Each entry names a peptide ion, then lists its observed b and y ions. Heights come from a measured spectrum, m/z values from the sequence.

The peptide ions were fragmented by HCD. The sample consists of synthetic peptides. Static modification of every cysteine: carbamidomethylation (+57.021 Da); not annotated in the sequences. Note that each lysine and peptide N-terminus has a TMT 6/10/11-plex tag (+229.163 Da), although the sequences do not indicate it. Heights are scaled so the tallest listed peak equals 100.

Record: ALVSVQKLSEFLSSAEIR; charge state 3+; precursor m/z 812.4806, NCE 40
[175.119,68] [y1]; [288.203,100] [y2]; [301.207,78] [b1]; [414.291,83] [b2]; [417.246,4] [y3]; [513.360,59] [b3]; [575.315,10] [y5]; [592.892,47] [b7^2]; [600.392,50] [b4]; [649.434,21] [b8^2];
[662.347,19] [y6]; [692.950,17] [b9^2]; [699.460,20] [b5]; [757.471,55] [b10^2]; [775.431,18] [y7]; [804.962,9] [y12^2]; [827.519,24] [b6]; [831.006,41] [b11^2]; [868.991,11] [y13^2]; [887.548,19] [b12^2];
[918.525,10] [y14^2]; [922.499,35] [y8]; [931.064,12] [b13^2]; [962.041,29] [y15^2]; [974.580,5] [b14^2]; [1010.098,4] [b15^2]; [1011.575,17] [y16^2]; [1051.542,17] [y9]; [1068.117,13] [y17^2]; [1074.620,13] [b16^2];
[1131.161,11] [b17^2]; [1138.574,54] [y10]; [1184.777,2] [b7]; [1251.658,37] [y11]; [1513.935,1] [b10]; [1608.916,5] [y12]; [1736.974,4] [y13]; [1923.075,2] [y15]

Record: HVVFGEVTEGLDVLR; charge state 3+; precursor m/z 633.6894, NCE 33
[175.119,19] [y1]; [184.118,1] [b1^2]; [233.652,8] [b2^2]; [283.187,15] [b3^2]; [288.203,8] [y2]; [356.721,13] [b4^2]; [367.229,42] [b1]; [385.232,35] [b5^2]; [387.271,34] [y3]; [449.753,61] [b6^2];
[451.751,2] [y8^2]; [466.298,75] [b2]; [499.287,7] [b7^2]; [502.298,20] [y4]; [549.811,6] [b8^2]; [565.366,93] [b3]; [615.382,12] [y5]; [672.404,97] [y6]; [712.434,26] [b4]; [769.456,25] [b5];
[801.446,58] [y7]; [898.498,83] [b6]; [902.494,100] [y8]; [997.567,11] [b7]; [1001.563,22] [y9]; [1130.605,5] [y10]; [1187.627,11] [y11]; [1334.695,5] [y12]

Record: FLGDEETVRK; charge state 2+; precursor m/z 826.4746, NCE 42
[376.276,79] [y1]; [377.239,100] [b1]; [431.271,4] [y5^2]; [490.323,23] [b2]; [495.793,11] [y6^2]; [532.377,9] [y2]; [547.344,9] [b3]; [631.445,10] [y3]; [638.359,2] [y9^2]; [638.840,4] [b9^2];
[662.371,49] [b4]; [732.493,15] [y4]; [791.414,13] [b5]; [861.536,12] [y5]; [920.456,13] [b6]; [990.578,32] [y6]; [1021.504,9] [b7]; [1105.605,3] [y7]; [1120.572,8] [b8]; [1162.627,12] [y8];
[1275.711,14] [y9]; [1276.673,8] [b9]

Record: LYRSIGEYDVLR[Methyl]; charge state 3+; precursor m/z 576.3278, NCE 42
[189.135,100] [y1]; [302.219,10] [y2]; [331.713,17] [b3^2]; [343.254,27] [b1]; [375.229,4] [b4^2]; [401.287,59] [y3]; [431.771,1] [b5^2]; [460.282,4] [b6^2]; [506.318,17] [b2]; [516.314,18] [y4];
[524.803,16] [b7^2]; [606.335,7] [b8^2]; [611.333,2] [y10^2]; [663.848,82] [b9^2]; [679.377,18] [y5]; [692.865,2] [y11^2]; [713.382,6] [b10^2]; [769.924,2] [b11^2]; [808.420,5] [y6]; [865.441,26] [y7];
[978.525,5] [y8]; [1048.599,3] [b7]; [1065.557,9] [y9]; [1326.689,6] [b9]